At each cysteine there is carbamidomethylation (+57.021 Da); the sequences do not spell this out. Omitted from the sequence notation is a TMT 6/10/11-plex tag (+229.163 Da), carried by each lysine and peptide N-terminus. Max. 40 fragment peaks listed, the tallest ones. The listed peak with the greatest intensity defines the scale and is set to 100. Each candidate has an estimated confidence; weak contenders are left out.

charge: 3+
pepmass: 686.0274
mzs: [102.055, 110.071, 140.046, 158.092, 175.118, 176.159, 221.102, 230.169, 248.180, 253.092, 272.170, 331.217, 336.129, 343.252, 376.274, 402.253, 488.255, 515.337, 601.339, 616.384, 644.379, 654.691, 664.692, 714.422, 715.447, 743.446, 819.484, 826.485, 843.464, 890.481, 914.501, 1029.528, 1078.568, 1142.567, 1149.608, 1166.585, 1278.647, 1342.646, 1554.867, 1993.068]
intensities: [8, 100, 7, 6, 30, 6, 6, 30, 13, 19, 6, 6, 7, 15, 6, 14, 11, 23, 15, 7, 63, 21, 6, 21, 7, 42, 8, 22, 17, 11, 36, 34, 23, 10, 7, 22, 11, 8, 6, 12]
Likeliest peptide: TAIEVM(ox)HDAELLNQAR
Confidence: 0.99
Molecular formula: C84[13C]4H147N24[15N]O29S | Calculated monoisotopic mass: 2055.0622 Da | Error: -0.9 ppm | Explained intensity: 84% | Protein match: Peptidase M20 domain-containing protein 2 (NEMVEDRAFT_v1g227851, A7RFH7) | Protein positions: 372-387 | Protein's organism: Nematostella vectensis
Peaks accounted for: 102.055 [Imm-E], 110.071 [Imm-H], 158.092 [y1-NH3+], 175.118 [y1+], 230.169 [tag ion], 253.092 [int(HD)], 331.217 [b1+], 402.253 [b2+], 488.255 [y4+], 515.337 [b3+], 601.339 [y5+], 616.384 [a4+], 644.379 [b4+], 664.692 [p-CH4SO+++], 714.422 [y6+], 715.447 [a5+], 743.446 [b5+], 826.485 [b6-CH4SO+], 843.464 [y7+], 890.481 [b6+], 914.501 [y8+], 1029.528 [y9+], 1078.568 [b8-CH4SO+], 1142.567 [b8+], 1149.608 [b9-CH4SO+], 1166.585 [y10+], 1278.647 [b10-CH4SO+], 1342.646 [b10+]

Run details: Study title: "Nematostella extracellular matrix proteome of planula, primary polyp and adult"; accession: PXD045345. Sample origin: Nematostella vectensis. Recorded for this sample: material: decellularized mesoglea (extracellular matrix). The peptides come from proteins digested with trypsin. Mass spectrometer: Q Exactive.